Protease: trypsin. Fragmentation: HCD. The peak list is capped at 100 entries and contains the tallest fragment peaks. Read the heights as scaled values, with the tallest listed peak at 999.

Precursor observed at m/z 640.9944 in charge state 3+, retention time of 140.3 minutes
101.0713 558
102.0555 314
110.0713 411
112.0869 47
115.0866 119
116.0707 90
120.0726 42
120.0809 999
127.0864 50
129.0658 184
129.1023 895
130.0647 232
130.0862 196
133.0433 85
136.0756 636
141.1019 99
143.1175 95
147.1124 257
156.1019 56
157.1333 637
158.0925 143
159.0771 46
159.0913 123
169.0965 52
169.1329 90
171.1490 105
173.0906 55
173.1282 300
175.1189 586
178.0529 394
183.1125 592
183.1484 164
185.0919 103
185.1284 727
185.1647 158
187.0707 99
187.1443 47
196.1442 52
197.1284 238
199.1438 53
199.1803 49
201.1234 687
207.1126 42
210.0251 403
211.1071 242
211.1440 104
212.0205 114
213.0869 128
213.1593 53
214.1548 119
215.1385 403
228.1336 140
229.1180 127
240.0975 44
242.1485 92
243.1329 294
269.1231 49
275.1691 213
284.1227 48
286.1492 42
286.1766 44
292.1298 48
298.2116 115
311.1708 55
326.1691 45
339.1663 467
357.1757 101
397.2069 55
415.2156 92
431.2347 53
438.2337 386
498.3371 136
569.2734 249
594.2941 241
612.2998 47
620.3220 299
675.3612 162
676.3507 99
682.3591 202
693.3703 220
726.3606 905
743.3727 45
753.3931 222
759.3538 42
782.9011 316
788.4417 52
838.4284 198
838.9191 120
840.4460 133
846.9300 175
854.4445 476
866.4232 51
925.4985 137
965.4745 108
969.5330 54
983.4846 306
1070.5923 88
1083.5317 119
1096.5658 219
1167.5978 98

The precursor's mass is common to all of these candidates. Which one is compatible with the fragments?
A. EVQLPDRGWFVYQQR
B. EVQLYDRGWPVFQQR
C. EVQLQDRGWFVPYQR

Answer A: EVQLPDRGWFVYQQR. The b and y ions that match come to 11 for A, 7 for B and 6 for C.

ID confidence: 99%
Fragment annotation:
| m/z | ion |
|---|---|
| 101.0713 | imm(Q) |
| 102.0555 | a1 |
| 112.0869 | imm(R-NH3) |
| 120.0809 | imm(F) |
| 136.0756 | imm(Y) |
| 158.0925 | y1-NH3 |
| 159.0913 | imm(W) |
| 175.1189 | y1 |
| 201.1234 | a2 |
| 211.1071 | b2-H2O |
| 229.1180 | b2 |
| 286.1492 | y2-NH3 |
| 326.1691 | internal LPD |
| 339.1663 | b3-H2O |
| 357.1757 | b3 |
| 431.2347 | y3 |
| 594.2941 | y4 |
| 620.3220 | y9²⁺ |
| 693.3703 | y5 |
| 726.3606 | y11²⁺ |
| 759.3538 | internal PDRGWF |
| 782.9011 | y12²⁺ |
| 846.9300 | y13²⁺ |
| 1083.5317 | y8 |